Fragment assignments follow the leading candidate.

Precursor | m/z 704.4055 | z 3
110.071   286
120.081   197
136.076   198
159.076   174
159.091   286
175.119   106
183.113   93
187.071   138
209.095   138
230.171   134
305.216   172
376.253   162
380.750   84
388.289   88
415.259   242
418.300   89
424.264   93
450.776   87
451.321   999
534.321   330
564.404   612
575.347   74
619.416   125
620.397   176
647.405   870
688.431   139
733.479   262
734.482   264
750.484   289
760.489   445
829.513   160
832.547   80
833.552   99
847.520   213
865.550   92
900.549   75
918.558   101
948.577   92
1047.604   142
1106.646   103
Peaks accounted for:
451.321 → y1+
564.404 → y2+
750.484 → y3+
376.253 → b1+
534.321 → b3+
647.405 → b4+
760.489 → b5+
847.520 → b6+
918.558 → b7+
1047.604 → b8+
829.513 → b6-H2O+
900.549 → b7-H2O+
159.076 → int. TG
187.071 → int. EG
159.091 → Imm-W
305.216 → cleaved tag
Proposed peptide: [+304.2071]-ATGLISAEGEQWLK[+304.2071] (prob. 0.99)
Mods: a TMTpro tag on the N-terminus and a TMTpro tag on K14
Calculated monoisotopic mass: 2110.1920 Da
Precursor error: +1.3 ppm
Matched intensity: 61%
Bond coverage: 10 of 13
Taxon: Homo sapiens
Order taken from the database: T2-G3, G9-Q11

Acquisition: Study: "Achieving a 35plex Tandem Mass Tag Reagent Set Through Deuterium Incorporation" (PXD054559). The sample is from Homo sapiens. Enzyme: trypsin. The peptide ions were fragmented by HCD.